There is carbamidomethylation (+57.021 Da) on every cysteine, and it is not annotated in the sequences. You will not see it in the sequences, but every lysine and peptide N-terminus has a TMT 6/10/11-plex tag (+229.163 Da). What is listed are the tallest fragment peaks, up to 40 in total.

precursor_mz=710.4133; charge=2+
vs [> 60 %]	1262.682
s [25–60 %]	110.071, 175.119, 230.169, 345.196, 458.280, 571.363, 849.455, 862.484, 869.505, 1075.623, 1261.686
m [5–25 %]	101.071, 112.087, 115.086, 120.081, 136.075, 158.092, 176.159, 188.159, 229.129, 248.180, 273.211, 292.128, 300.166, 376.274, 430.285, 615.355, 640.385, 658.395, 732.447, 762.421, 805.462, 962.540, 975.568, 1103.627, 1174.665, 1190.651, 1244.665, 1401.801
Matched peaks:
101.071,imm Q
112.087,imm R-NH3
120.081,imm F
158.092,y1-NH3
175.119,y1
229.129,y2-NH3
230.169,intact tag
292.128,int(SFG)
300.166,y3-NH3
345.196,b1
430.285,a2
458.280,b2
571.363,b3
615.355,y6
640.385,b4-H2O
658.395,b4
762.421,y7
805.462,b5
849.455,y8
862.484,b6
962.540,y9
975.568,b7
1075.623,y10
1103.627,b8
1174.665,b9
Best candidate: DLLSFGIQAAR
Confidence: high
PTMs: only the fixed ones; Molecular formula: C61[13C]4H107N16[15N]O18; Calculated mass: 1418.8085 Da; Precursor mass error: +2.5 ppm; Bond coverage: 10 of 10; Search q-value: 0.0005; Protein: receptor protein-tyrosine kinase (NEMVEDRAFT_v1g82372, A7RHT9); Position in protein: 128-138; Organism: Nematostella vectensis; Order taken from the database: none

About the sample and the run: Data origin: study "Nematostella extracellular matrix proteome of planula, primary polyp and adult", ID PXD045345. Species sampled: Nematostella vectensis. Experimental condition: material: decellularized mesoglea (extracellular matrix). The peptides result from digestion with trypsin. The peptides were measured on Q Exactive.